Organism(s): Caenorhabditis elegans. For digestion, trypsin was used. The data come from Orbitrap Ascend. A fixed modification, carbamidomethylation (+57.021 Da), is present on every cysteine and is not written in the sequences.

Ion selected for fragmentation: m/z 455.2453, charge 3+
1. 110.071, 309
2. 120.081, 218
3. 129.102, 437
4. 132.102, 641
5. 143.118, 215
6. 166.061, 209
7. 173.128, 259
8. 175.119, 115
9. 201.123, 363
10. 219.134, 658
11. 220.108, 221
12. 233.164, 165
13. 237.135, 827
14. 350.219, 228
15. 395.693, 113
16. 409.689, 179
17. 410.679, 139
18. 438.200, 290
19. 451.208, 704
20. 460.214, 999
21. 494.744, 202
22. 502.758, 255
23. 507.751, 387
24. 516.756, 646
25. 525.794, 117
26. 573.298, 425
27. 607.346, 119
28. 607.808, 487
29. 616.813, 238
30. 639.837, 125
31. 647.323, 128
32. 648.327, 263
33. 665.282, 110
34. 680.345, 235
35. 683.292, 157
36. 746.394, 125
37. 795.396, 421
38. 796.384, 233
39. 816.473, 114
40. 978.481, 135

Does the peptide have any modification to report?
None to report.

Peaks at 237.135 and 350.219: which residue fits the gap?
gap=113.084; residue=leucine or isoleucine (L/I); residue mass=113.084

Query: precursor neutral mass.
First m/z − 1.00728, then × 3: 1362.714 Da.

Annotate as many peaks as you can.
132.102: y1 +L, 219.134: y2 +S, 507.751: y9++, 237.135: b2 +VH, 350.219: b3 +I, 409.689: b7++, 460.214: b8++ +T, 516.756: b9++ +L, 573.298: b10++ +L, 616.813: b11++ +S, 201.123: y2-H2O, 451.208: b8-H2O++, 607.808: b11-H2O++, 110.071: imm H

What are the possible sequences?
VHINGCHTLLSL (0.99)

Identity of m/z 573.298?
m/z 573.298 is due to b10++, that is, the first 10 residues (VHINGCHTLL), charge 2+.

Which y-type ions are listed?
y1, y2 and y9.